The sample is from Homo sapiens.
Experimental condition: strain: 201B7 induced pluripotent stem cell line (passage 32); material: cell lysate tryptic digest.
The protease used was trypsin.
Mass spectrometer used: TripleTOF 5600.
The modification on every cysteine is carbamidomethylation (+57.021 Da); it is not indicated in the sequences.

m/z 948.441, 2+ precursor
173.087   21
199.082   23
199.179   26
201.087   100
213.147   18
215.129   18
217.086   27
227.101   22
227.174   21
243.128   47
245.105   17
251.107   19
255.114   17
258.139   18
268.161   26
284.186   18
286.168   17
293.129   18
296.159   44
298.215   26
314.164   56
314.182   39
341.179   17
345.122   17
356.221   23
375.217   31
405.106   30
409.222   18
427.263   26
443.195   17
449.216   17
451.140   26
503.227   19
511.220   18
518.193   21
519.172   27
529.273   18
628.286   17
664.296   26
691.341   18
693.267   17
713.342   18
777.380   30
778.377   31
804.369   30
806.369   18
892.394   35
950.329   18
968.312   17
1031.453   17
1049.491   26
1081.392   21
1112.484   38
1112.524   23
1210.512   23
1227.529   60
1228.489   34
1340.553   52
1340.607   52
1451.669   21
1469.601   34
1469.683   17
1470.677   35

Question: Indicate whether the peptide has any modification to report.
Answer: No, none to report.

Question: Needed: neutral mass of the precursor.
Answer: 1894.867 Da, from (m/z − 1.00728) × 2.

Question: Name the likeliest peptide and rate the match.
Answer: EALIEIDYGDLCEDLK, probability 0.98

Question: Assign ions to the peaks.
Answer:
  201.09 b2
  296.16 b3-H2O
  298.22 internal ALI
  375.22 y3
  405.11 internal CED
  427.26 b4
  518.19 internal DLCE
  664.30 y5
  777.38 y6
  892.39 y7
  1112.48 y9
  1210.51 y10-NH3
  1227.53 y10
  1340.61 y11